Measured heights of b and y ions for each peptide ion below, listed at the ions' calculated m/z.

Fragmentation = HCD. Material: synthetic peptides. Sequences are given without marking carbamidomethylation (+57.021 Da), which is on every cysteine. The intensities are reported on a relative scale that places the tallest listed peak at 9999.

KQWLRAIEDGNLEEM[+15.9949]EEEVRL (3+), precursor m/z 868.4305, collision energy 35
x=132.1019 y=638 id=y1
x=222.1237 y=1489 id=b3++
x=257.1608 y=1915 id=b2
x=288.2030 y=4041 id=y2
x=387.2714 y=9999 id=y3
x=392.2348 y=851 id=b6++
x=443.2401 y=1064 id=b3
x=448.7769 y=638 id=b7++
x=513.2982 y=1064 id=b8++
x=516.3140 y=5106 id=y4
x=570.8116 y=2979 id=b9++
x=599.3224 y=1915 id=b10++
x=645.3566 y=8082 id=y5
x=656.3439 y=8295 id=b11++
x=712.4253 y=1064 id=b5
x=712.8859 y=1702 id=b12++
x=774.3992 y=7875 id=y6
x=777.4072 y=1702 id=b13++
x=783.4624 y=1064 id=b6
x=896.5465 y=1702 id=b7
x=921.4346 y=3192 id=y7
x=1025.5891 y=1915 id=b8
x=1050.4772 y=4041 id=y8
x=1140.6160 y=4041 id=b9
x=1174.0653 y=1064 id=y19++
x=1179.5198 y=2340 id=y9
x=1197.6375 y=2766 id=b10
x=1311.6804 y=4041 id=b11

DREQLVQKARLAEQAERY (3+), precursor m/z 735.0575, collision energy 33
x=182.0812 y=6501 id=y1
x=272.1353 y=3501 id=b2
x=338.1823 y=7002 id=y2
x=371.1981 y=1000 id=b6++
x=401.1779 y=2500 id=b3
x=467.2249 y=1000 id=y3
x=529.2365 y=2500 id=b4
x=534.7935 y=1000 id=b9++
x=568.2964 y=1500 id=y9++
x=603.8149 y=1500 id=y10++
x=612.8440 y=4502 id=b10++
x=666.3206 y=4502 id=y5
x=667.8624 y=2001 id=y11++
x=704.9046 y=1000 id=b12++
x=731.8917 y=5000 id=y12++
x=741.3890 y=4001 id=b6
x=769.4259 y=8503 id=b13++
x=781.4259 y=6001 id=y13++
x=795.3632 y=2500 id=y6
x=833.4552 y=5000 id=b14++
x=837.9680 y=6001 id=y14++
x=866.4003 y=4502 id=y7
x=868.9738 y=3501 id=b15++
x=869.4476 y=6001 id=b7
x=901.9972 y=4502 id=y15++
x=933.4951 y=9999 id=b16++
x=966.5185 y=7502 id=y16++
x=979.4843 y=4502 id=y8

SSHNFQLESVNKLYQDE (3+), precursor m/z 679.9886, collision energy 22
x=148.0604 y=3899 id=y1
x=263.0874 y=9999 id=y2
x=312.1302 y=200 id=b3
x=351.1537 y=1300 id=b6++
x=391.1460 y=3000 id=y3
x=407.6957 y=1999 id=b7++
x=426.1732 y=300 id=b4
x=472.2170 y=3300 id=b8++
x=504.7535 y=600 id=y8++
x=515.7331 y=2400 id=b9++
x=548.2695 y=600 id=y9++
x=554.2093 y=2099 id=y4
x=565.2673 y=600 id=b10++
x=573.2416 y=600 id=b5
x=612.7908 y=400 id=y10++
x=622.2888 y=500 id=b11++
x=667.2933 y=1000 id=y5
x=669.3328 y=400 id=y11++
x=686.3362 y=1899 id=b12++
x=701.3002 y=3200 id=b6
x=742.8782 y=6699 id=b13++
x=795.3883 y=1000 id=y6
x=806.8963 y=200 id=y13++
x=814.3842 y=2500 id=b7
x=824.4099 y=6699 id=b14++
x=888.4392 y=8398 id=b15++
x=909.4312 y=4699 id=y7
x=943.4268 y=2199 id=b8
x=945.9527 y=4599 id=b16++
x=1008.4996 y=1000 id=y8
x=1030.4589 y=1300 id=b9
x=1095.5317 y=2800 id=y9
x=1129.5272 y=600 id=b10
x=1224.5742 y=700 id=y10
x=1243.5702 y=400 id=b11
x=1337.6583 y=100 id=y11

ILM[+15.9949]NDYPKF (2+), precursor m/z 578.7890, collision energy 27
x=166.0863 y=600 id=y1
x=227.1754 y=3000 id=b2
x=294.1812 y=1200 id=y2
x=374.2108 y=1000 id=b3
x=391.2340 y=4899 id=y3
x=465.7049 y=1600 id=y7++
x=488.2537 y=100 id=b4
x=496.2495 y=100 id=b8++
x=522.2469 y=3501 id=y8++
x=554.2973 y=1500 id=y4
x=603.2807 y=1000 id=b5
x=669.3243 y=600 id=y5
x=766.3440 y=1400 id=b6
x=783.3672 y=3401 id=y6
x=863.3968 y=300 id=b7
x=930.4026 y=9999 id=y7
x=1043.4867 y=3701 id=y8

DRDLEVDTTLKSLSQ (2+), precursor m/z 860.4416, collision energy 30
x=147.0764 y=2199 id=y1
x=234.1084 y=4499 id=y2
x=272.1353 y=700 id=b2
x=347.1925 y=600 id=y3
x=387.1623 y=2900 id=b3
x=422.1958 y=200 id=b7++
x=434.2245 y=1500 id=y4
x=472.7196 y=300 id=b8++
x=500.2463 y=1000 id=b4
x=523.2435 y=300 id=b9++
x=562.3195 y=3798 id=y5
x=579.7855 y=100 id=b10++
x=629.2889 y=2400 id=b5
x=643.8329 y=700 id=b11++
x=675.4036 y=1200 id=y6
x=687.3490 y=9301 id=b12++
x=728.3574 y=2900 id=b6
x=743.8910 y=3999 id=b13++
x=776.4512 y=600 id=y7
x=787.4070 y=3300 id=b14++
x=802.9282 y=500 id=y14++
x=843.3843 y=5800 id=b7
x=877.4989 y=1700 id=y8
x=944.4319 y=1700 id=b8
x=992.5259 y=600 id=y9
x=1045.4796 y=3701 id=b9
x=1091.5942 y=400 id=y10
x=1158.5637 y=9999 id=b10
x=1220.6368 y=200 id=y11
x=1286.6587 y=3601 id=b11
x=1333.7209 y=400 id=y12
x=1373.6907 y=400 id=b12
x=1448.7479 y=200 id=y13
x=1486.7748 y=300 id=b13
x=1573.8068 y=200 id=b14

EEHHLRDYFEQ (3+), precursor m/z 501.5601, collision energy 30
x=147.0764 y=9999 id=y1
x=259.0925 y=804 id=b2
x=267.1088 y=230 id=b4++
x=276.1190 y=230 id=y2
x=396.1514 y=2069 id=b3
x=401.7014 y=230 id=b6++
x=459.2148 y=4365 id=b7++
x=485.7351 y=460 id=y7++
x=533.2103 y=574 id=b4
x=540.7465 y=7698 id=b8++
x=554.2645 y=230 id=y8++
x=614.2807 y=6436 id=b9++
x=622.7940 y=115 id=y9++
x=646.2944 y=230 id=b5
x=678.8020 y=6318 id=b10++
x=687.3153 y=460 id=y10++
x=802.3954 y=115 id=b6
x=917.4224 y=460 id=b7
x=1080.4857 y=804 id=b8
x=1227.5542 y=345 id=b9

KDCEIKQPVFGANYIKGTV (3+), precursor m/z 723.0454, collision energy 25
x=404.2504 y=5000 id=y4
x=451.7237 y=1666 id=b7++
x=549.7842 y=9999 id=b9++
x=623.3184 y=5000 id=b10++
x=633.3481 y=6664 id=y12++
x=646.2865 y=5000 id=b5
x=687.3477 y=1666 id=b12++
x=744.3692 y=1666 id=b13++
x=774.3815 y=3332 id=b6
x=794.4407 y=3332 id=y7
x=825.9009 y=3332 id=b14++
x=882.4429 y=5000 id=b15++
x=902.4400 y=3332 id=b7
x=922.4993 y=5000 id=y9
x=1020.0170 y=3332 id=y18++
x=1069.5676 y=6664 id=y10

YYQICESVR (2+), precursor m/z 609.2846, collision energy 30
x=175.1190 y=1400 id=y1
x=274.1874 y=200 id=y2
x=325.6500 y=300 id=y5++
x=327.1339 y=1899 id=b2
x=361.2194 y=1500 id=y3
x=455.1925 y=1800 id=b3
x=490.2620 y=1200 id=y4
x=527.7529 y=200 id=y8++
x=568.2766 y=200 id=b4
x=650.2927 y=6498 id=y5
x=763.3767 y=7997 id=y6
x=891.4353 y=9999 id=y7
x=1054.4987 y=1500 id=y8

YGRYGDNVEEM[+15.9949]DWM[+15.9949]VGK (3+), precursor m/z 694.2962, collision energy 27
x=147.1128 y=2199 id=y1
x=204.1343 y=5698 id=y2
x=303.2027 y=1999 id=y3
x=377.1932 y=600 id=b3
x=413.6776 y=2199 id=b7++
x=450.2381 y=2099 id=y4
x=463.2118 y=2300 id=b8++
x=514.2148 y=500 id=y8++
x=527.7331 y=1700 id=b9++
x=592.2543 y=700 id=b10++
x=597.2780 y=600 id=b5
x=636.3174 y=2199 id=y5
x=685.2917 y=1600 id=y11++
x=712.3049 y=2199 id=b6
x=723.2855 y=600 id=b12++
x=751.3444 y=4099 id=y6
x=826.3478 y=9999 id=b7
x=889.8429 y=700 id=b14++
x=898.3798 y=2800 id=y7
x=925.4163 y=5000 id=b8
x=1027.4224 y=5297 id=y8
x=1054.4589 y=3100 id=b9
x=1156.4650 y=3601 id=y9
x=1183.5015 y=1200 id=b10
x=1445.5638 y=700 id=b12

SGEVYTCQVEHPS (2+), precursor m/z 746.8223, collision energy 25
x=145.0608 y=1300 id=b2
x=203.1026 y=1700 id=y2
x=274.1034 y=9999 id=b3
x=340.1616 y=1899 id=y3
x=373.1718 y=4799 id=b4
x=428.6845 y=100 id=y7++
x=469.2041 y=1600 id=y4
x=479.2084 y=400 id=y8++
x=536.2351 y=1700 id=b5
x=560.7401 y=1200 id=y9++
x=568.2725 y=1600 id=y5
x=610.2742 y=1200 id=y10++
x=637.2828 y=800 id=b6
x=674.7955 y=200 id=y11++
x=694.3010 y=100 id=b12++
x=696.3311 y=1000 id=y6
x=703.3063 y=100 id=y12++
x=797.3134 y=200 id=b7
x=856.3618 y=3601 id=y7
x=925.3720 y=300 id=b8
x=957.4095 y=7797 id=y8
x=1024.4404 y=300 id=b9
x=1120.4728 y=8700 id=y9
x=1153.4830 y=300 id=b10
x=1219.5413 y=1300 id=y10
x=1290.5419 y=500 id=b11

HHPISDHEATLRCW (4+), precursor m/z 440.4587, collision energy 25
x=138.0662 y=900 id=b2++
x=205.0972 y=800 id=y1
x=243.1346 y=900 id=b4++
x=275.1251 y=9101 id=b2
x=275.4648 y=1999 id=b7+++
x=286.6506 y=200 id=b5++
x=317.6601 y=200 id=y4++
x=318.4790 y=9999 id=b8+++
x=342.1580 y=6401 id=b9+++
x=344.1641 y=800 id=b6++
x=365.1278 y=1000 id=y2
x=368.1840 y=700 id=y5++
x=372.1779 y=200 id=b3
x=375.8406 y=1000 id=b10+++
x=412.6935 y=5200 id=b7++
x=463.2190 y=400 id=y11+++
x=465.5690 y=1000 id=b12+++
x=468.2238 y=200 id=y7++
x=477.2148 y=2400 id=b8++
x=495.5699 y=8798 id=y12+++
x=512.7334 y=1500 id=b9++
x=518.9125 y=1600 id=b13+++
x=521.2289 y=3601 id=y3
x=536.7533 y=1600 id=y8++
x=541.2562 y=100 id=y13+++
x=563.2573 y=1000 id=b10++
x=594.2667 y=400 id=y9++
x=634.3130 y=3798 id=y4
x=637.7828 y=7299 id=y10++
x=687.3209 y=1600 id=b6
x=694.3248 y=1400 id=y11++
x=735.3607 y=7402 id=y5
x=742.8512 y=700 id=y12++
x=806.3978 y=4699 id=y6
x=935.4404 y=1000 id=y7

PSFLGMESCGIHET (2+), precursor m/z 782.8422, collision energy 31
x=120.0655 y=1200 id=y1
x=185.0921 y=5600 id=b2
x=332.1605 y=9999 id=b3
x=386.1670 y=6401 id=y3
x=445.2445 y=2400 id=b4
x=502.2660 y=600 id=b5
x=556.2725 y=1700 id=y5
x=617.2656 y=500 id=y11++
x=633.3065 y=500 id=b6
x=658.7917 y=1400 id=b12++
x=716.3032 y=1100 id=y6
x=723.3130 y=1100 id=b13++
x=762.3491 y=700 id=b7
x=803.3352 y=3300 id=y7
x=932.3778 y=2199 id=y8
x=1063.4183 y=1800 id=y9
x=1120.4398 y=8598 id=y10
x=1233.5238 y=3200 id=y11
x=1380.5923 y=1700 id=y12
x=1467.6243 y=1700 id=y13

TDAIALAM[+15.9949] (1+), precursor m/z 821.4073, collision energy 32
x=166.0532 y=7597 id=y1
x=217.0819 y=2199 id=b2
x=237.0903 y=9799 id=y2
x=288.1190 y=9999 id=b3
x=350.1744 y=3100 id=y3
x=401.2031 y=4899 id=b4
x=421.2115 y=2199 id=y4
x=472.2402 y=9901 id=b5
x=585.3243 y=1999 id=b6